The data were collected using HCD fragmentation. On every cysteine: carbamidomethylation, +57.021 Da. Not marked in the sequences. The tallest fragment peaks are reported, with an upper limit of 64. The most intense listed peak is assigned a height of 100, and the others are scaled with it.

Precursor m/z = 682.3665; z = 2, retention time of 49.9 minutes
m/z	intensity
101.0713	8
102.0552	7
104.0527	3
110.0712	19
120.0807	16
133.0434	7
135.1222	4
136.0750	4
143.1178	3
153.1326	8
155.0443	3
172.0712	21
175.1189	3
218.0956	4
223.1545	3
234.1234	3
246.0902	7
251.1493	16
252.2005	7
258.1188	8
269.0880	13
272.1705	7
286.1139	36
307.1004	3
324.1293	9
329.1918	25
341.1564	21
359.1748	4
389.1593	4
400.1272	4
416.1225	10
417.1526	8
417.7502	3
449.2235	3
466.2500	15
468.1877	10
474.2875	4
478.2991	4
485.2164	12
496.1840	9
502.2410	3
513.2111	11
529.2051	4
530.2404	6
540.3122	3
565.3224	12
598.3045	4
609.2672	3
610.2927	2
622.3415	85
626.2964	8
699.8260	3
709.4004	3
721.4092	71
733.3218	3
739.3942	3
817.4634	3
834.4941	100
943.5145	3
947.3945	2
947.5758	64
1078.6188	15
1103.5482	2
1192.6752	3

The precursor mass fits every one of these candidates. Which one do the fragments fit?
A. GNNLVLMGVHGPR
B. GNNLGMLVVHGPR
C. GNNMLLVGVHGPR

Choice C (GNNMLLVGVHGPR).

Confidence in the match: 99%
Peak assignments: 104.0527 = imm M; 110.0712 = imm H; 155.0443 = b(2)-17; 172.0712 = b(2); 175.1189 = y(1); 218.0956 = int. NM-28; 246.0902 = int. NM; 258.1188 = a(3); 269.0880 = b(3)-17; 272.1705 = y(2); 286.1139 = b(3); 329.1918 = y(3); 359.1748 = int. NML; 389.1593 = a(4); 400.1272 = b(4)-17; 417.1526 = b(4); 417.7502 = y(8)^2+; 449.2235 = y(4)-17; 466.2500 = y(4); 474.2875 = y(9)^2+; 502.2410 = a(5); 513.2111 = b(5)-17; 530.2404 = b(5); 565.3224 = y(5); 622.3415 = y(6); 626.2964 = b(6)-17; 721.4092 = y(7); 817.4634 = y(8)-17; 834.4941 = y(8); 947.5758 = y(9); 1078.6188 = y(10)